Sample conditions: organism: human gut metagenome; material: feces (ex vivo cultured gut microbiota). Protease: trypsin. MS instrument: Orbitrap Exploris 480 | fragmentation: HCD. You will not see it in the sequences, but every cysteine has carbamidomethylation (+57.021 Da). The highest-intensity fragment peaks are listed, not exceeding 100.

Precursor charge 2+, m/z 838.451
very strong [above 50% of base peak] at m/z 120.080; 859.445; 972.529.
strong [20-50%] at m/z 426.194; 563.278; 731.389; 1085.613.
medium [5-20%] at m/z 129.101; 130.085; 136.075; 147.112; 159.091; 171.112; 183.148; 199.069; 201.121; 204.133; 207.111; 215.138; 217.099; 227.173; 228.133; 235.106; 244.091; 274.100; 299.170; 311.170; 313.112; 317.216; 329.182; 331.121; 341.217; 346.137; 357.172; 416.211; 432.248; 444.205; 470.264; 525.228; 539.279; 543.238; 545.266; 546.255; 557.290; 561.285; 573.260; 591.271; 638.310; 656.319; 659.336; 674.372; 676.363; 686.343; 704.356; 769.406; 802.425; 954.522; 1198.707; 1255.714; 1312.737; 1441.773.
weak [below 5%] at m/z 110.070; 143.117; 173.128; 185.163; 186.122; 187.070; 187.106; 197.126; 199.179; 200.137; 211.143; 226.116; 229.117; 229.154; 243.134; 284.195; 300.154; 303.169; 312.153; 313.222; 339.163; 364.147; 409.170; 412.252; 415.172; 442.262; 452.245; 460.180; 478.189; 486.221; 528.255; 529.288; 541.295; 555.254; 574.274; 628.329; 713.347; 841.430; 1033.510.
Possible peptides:
1. FSEGGLIIGAGLEDLGK: secure, 99%
Formula: C75H122N18O25 | Monoisotopic mass: 1674.8829 Da | Share of listed intensity explained: 68% | Bond coverage: 14 of 16 | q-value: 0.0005 | Measured neutral mass: 1674.887 Da | Residues the ladder does not order: F1-S2, E13-D14
Interpreted peaks: 147.112 -> y1; 204.133 -> y2; 317.216 -> y3; 561.285 -> y5; 674.372 -> y6; 731.389 -> y7; 802.425 -> y8; 859.445 -> y9; 972.529 -> y10; 1085.613 -> y11; 1255.714 -> y13; 1312.737 -> y14; 1441.773 -> y15; 235.106 -> b2; 364.147 -> b3; 478.189 -> b5; 591.271 -> b6; 704.356 -> b7; 129.101 -> y1-H2O; 130.085 -> y1-NH3; 186.122 -> y2-H2O; 187.106 -> y2-NH3; 841.430 -> y9-H2O; 954.522 -> y10-H2O; 346.137 -> b3-H2O; 460.180 -> b5-H2O; 573.260 -> b6-H2O; 686.343 -> b7-H2O; 207.111 -> a2; 563.278 -> a6; 676.363 -> a7; 143.117 -> GL-CO internal; 171.112 -> GL internal; 187.070 -> EG internal; 199.179 -> LI-CO internal; 201.121 -> DL-CO internal; 215.138 -> LE-CO internal; 227.173 -> LI internal; 228.133 -> GGL internal; 229.117 -> DL internal; 243.134 -> LE internal; 244.091 -> EGG internal; 274.100 -> SEG internal; 284.195 -> GLI internal; 299.170 -> IGAG internal; 300.154 -> GLE internal; 331.121 -> SEGG internal; 341.217 -> GGLI internal; 357.172 -> EGGL internal; 120.080 -> F immonium